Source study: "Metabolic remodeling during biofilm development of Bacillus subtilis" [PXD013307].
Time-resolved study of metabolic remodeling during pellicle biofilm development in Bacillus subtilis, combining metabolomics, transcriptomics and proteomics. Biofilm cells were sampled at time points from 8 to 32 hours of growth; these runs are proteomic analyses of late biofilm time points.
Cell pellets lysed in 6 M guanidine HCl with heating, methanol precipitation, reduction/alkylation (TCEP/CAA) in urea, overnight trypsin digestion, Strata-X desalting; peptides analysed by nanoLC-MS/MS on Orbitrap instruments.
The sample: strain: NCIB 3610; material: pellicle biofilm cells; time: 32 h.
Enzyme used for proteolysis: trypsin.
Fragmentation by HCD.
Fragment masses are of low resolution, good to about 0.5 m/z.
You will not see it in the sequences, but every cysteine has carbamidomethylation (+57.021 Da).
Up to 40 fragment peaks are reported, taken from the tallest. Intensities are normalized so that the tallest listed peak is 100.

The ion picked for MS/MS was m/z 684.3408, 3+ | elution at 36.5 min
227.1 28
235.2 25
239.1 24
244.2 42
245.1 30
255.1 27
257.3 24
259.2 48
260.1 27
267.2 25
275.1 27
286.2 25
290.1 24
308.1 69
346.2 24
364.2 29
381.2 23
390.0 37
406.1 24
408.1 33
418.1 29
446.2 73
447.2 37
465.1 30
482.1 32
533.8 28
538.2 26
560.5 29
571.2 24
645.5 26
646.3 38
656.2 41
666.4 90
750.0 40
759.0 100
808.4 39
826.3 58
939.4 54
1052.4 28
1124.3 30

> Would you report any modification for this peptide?
No.

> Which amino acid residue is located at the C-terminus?
K = lysine.

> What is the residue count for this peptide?
It contains 19 residues.

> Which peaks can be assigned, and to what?
275.1 = y2 +QK; 346.2 = y3 +A; 826.3 = y7; 939.4 = y8 +L; 1052.4 = y9 +I; 646.3 = y11(2+) +HT; 759.0 = y13(2+) +PE; 808.4 = y14(2+) +V; 381.2 = b8(2+); 255.1 = b4-H2O; 418.1 = b5-H2O

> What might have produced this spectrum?
- GASGYVPEHTILSYETAQK (99%)

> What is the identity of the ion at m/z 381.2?
The peak at m/z 381.2 belongs to b8(2+), i.e. the first 8 residues (GASGYVPE), charge 2+.

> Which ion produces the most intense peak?
The ion at m/z 759.0 is y13(2+), corresponding to the last 13 residues (PEHTILSYETAQK), charge 2+.